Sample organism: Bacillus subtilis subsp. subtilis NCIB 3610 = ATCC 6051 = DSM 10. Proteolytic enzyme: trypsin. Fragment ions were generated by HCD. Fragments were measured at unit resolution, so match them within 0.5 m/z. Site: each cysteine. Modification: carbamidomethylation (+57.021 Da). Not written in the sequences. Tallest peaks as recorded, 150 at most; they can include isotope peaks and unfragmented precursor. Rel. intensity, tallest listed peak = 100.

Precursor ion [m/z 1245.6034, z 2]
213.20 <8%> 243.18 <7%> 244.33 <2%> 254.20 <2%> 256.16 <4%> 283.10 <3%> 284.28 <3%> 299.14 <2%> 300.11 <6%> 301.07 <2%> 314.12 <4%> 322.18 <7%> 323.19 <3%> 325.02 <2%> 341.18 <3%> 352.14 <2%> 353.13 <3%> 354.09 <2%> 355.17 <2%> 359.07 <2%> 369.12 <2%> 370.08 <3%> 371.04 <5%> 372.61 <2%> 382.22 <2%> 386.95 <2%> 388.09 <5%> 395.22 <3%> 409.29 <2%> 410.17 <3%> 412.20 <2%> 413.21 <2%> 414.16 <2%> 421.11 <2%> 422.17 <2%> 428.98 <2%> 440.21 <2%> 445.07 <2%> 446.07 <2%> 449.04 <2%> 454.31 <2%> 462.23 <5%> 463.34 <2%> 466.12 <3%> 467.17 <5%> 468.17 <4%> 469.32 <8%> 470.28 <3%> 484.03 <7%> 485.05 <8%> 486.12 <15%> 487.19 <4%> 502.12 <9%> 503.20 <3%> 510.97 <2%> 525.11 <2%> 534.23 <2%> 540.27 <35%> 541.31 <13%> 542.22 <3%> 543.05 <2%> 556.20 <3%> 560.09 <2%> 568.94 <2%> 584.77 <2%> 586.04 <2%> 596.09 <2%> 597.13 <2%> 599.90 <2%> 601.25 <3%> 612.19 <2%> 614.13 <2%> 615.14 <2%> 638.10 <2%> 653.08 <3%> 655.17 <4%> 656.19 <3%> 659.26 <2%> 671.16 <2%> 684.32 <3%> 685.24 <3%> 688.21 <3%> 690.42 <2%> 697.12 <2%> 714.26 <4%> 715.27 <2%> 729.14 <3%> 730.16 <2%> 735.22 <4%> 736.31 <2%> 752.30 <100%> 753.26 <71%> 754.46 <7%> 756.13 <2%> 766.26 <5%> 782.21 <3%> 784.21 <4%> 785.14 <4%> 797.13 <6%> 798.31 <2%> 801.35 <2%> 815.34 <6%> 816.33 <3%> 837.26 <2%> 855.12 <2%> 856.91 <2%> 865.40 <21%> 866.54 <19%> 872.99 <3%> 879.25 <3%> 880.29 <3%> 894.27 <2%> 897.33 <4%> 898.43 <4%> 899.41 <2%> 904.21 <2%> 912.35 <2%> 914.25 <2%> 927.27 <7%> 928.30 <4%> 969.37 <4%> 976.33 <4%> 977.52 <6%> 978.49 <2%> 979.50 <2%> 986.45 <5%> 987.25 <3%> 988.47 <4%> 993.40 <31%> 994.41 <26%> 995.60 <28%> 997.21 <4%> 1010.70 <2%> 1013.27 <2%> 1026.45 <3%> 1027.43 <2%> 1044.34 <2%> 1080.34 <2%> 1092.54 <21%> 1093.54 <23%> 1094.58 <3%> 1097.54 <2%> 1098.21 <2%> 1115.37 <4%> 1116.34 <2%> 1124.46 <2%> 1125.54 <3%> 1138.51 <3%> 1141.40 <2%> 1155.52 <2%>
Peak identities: 322.18 is y2, 469.32 is y3, 540.27 is y4, 752.30 is y6, 865.40 is y7, 993.40 is y8, 1092.54 is y9, 300.11 is b4, 502.12 is b6, 714.26 is b8, 815.34 is b9, 1115.37 is b13, 283.10 is b4-17, 369.12 is b5-18, 370.08 is b5-17, 485.05 is b6-17, 969.37 is b11-18, 1026.45 is b12-18, 470.28 is y3 iso1, 503.20 is b6 iso1, 541.31 is y4 iso1, 715.27 is b8 iso1, 816.33 is b9 iso1, 1116.34 is b13 iso1
Ranking:
#1 GGQGSDPDTGDGAGLLVQIPDAFFR - very strong, 99%
Elemental formula: C108H164N30O38
Calculated monoisotopic mass: 2489.1823 Da
Matched intensity: 37%
Backbone bonds with an ion: 12 of 24
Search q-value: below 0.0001
Species: Bacillus subtilis
Measured neutral mass: 2489.192 Da
Residues whose order the peaks leave open: G1-G4, S5-D6, P7-D8, G10-A13, G14-L16, P20-D21, F24-R25